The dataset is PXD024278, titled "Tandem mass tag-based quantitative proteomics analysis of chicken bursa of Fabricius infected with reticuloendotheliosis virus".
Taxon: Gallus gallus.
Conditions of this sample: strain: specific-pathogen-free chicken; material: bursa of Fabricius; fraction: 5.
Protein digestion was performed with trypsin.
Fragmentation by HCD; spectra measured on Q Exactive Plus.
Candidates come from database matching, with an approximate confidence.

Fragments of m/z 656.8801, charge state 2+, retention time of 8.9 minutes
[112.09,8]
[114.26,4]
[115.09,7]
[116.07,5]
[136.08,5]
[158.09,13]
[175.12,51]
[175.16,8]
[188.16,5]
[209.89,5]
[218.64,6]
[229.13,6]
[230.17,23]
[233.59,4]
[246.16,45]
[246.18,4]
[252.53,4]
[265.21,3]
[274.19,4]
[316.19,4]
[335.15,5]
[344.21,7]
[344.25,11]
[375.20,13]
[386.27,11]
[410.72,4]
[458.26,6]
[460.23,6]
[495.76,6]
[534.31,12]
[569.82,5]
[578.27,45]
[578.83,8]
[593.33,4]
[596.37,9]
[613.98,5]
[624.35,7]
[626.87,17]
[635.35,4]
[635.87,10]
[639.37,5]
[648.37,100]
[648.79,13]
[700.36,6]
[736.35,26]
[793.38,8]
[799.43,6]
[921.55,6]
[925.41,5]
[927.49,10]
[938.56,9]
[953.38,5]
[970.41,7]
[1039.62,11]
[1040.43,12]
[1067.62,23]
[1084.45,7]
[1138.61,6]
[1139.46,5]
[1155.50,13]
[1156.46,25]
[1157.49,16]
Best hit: (+229.16)-RQVPVEEAR (0.98)
Modified residues: a TMT 6/10/11-plex tag on the N-terminus; Chemical formula: C53[13C]4H98N17[15N]O17; Calculated mass: 1311.7462 Da; Precursor error: -0.4 ppm; Bond coverage: 6 of 8; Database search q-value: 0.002; Measured neutral mass: 1311.746 Da; Stretches of unproven order: P4-E6
Marked peaks:
- 175.12: y1
- 246.16: y2
- 375.20: y3
- 700.36: y6
- 799.43: y7
- 927.49: y8
- 386.27: b1
- 938.56: b6
- 1067.62: b7
- 534.31: b7^2
- 569.82: b8^2
- 158.09: y1-17
- 229.13: y2-17
- 596.37: b3-17
- 921.55: b6-17
- 648.37: precursor-17^2
- 112.09: imm. R-17
- 230.17: whole tag